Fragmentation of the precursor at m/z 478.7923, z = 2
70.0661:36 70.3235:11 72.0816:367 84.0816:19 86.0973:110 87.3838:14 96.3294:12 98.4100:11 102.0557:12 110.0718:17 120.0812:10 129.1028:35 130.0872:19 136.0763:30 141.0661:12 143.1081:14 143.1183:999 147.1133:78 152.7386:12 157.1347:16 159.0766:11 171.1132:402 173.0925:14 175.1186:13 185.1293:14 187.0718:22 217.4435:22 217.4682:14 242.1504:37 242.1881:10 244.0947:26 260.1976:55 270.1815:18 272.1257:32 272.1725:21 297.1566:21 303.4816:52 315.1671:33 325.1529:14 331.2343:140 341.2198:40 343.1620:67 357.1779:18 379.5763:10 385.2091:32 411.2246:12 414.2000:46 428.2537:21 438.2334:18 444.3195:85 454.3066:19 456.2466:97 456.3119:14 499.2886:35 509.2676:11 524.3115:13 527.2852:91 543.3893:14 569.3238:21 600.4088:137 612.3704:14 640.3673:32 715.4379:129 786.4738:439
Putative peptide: AVADGVIALK, 99%
Elemental formula: C43H77N11O13; Calculated mass: 955.5702 Da; Mass error: -0.2 ppm; Explained intensity: 81%; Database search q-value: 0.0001; Protein: Phosphoacetylglucosamine mutase (nst, Q9VTZ4); Protein positions: 143-152; Protein's organism: Drosophila melanogaster; Measured neutral mass: 955.570 Da; Stretches of unproven order: A1-V2
Peaks accounted for: 72.0816 is Imm-V | 84.0816 is Imm-K-NH3 | 86.0973 is Imm-L/I | 129.1028 is y1-H2O | 130.0872 is y1-NH3 | 143.1183 is a2 | 147.1133 is y1 | 157.1347 is int(IA-CO) | 159.0766 is int(AD-CO) | 171.1132 is b2 | 185.1293 is int(IA) | 187.0718 is int(AD) | 242.1504 is b3 | 242.1881 is y2-H2O | 244.0947 is int(ADG) | 260.1976 is y2 | 270.1815 is int(GVI) | 272.1257 is int(DGV) | 331.2343 is y3 | 341.2198 is int(GVIA) | 343.1620 is int(VADG) | 357.1779 is b4 | 385.2091 is int(DGVI) | 414.2000 is b5 | 444.3195 is y4 | 543.3893 is y5 | 600.4088 is y6 | 715.4379 is y7 | 786.4738 is y8

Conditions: Organism: Drosophila melanogaster. Sample details: material: cultured cells; medium: Schneider's Drosophila medium; time: 48 h. Protein digestion was performed with trypsin. Setup: Q Exactive HF, HCD.